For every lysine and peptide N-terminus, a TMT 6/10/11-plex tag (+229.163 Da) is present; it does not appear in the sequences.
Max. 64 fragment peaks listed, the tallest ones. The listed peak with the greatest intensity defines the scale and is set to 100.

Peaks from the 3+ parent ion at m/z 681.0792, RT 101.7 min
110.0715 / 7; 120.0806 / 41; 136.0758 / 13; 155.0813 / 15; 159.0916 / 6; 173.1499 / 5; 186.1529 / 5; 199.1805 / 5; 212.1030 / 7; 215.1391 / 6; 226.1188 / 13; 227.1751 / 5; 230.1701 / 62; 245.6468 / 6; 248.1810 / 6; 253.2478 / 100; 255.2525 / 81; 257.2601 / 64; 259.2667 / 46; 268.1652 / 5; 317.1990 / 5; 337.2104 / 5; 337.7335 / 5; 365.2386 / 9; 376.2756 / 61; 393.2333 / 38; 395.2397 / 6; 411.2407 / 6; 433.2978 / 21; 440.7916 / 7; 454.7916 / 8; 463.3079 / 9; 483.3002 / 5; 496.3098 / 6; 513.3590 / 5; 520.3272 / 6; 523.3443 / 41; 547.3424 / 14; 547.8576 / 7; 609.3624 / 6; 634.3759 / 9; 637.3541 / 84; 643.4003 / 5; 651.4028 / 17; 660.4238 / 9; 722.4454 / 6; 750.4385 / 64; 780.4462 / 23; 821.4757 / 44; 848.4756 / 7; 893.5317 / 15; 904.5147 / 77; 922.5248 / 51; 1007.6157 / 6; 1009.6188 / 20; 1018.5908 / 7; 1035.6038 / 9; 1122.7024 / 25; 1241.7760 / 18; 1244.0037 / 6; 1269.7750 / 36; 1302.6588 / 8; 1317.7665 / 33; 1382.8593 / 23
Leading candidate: YPFLATLILEQFK
Confidence: near certain
Modified residues: only the fixed ones; Calculated mass: 2040.2065 Da; Precursor mass error: +4.5 ppm; Matched intensity: 51%; Cleavages seen: 11 of 12; Protein's organism: Pisum sativum; Residues the ladder does not order: P2-F3
Assignments: immonium F at 120.08 | immonium Y at 136.08 | int(LI-CO) at 199.18 | int(TL) at 215.14 | int(LI) at 227.18 | intact tag at 230.17 | a1 at 365.24 | y1 at 376.28 | b1 at 393.23 | y2 at 523.34 | a3 at 609.36 | y3-NH3 at 634.38 | b3 at 637.35 | y3 at 651.40 | a4 at 722.45 | b4 at 750.44 | y4 at 780.45 | b5 at 821.48 | y5 at 893.53 | b6-H2O at 904.51 | b6 at 922.52 | a7 at 1007.62 | b7 at 1035.60

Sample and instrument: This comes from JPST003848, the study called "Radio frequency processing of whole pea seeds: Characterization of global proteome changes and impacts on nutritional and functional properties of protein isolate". organism=Lathyrus oleraceus subsp. oleraceus. Proteins were proteolysed with trypsin. For these measurements the instrument was Q Exactive.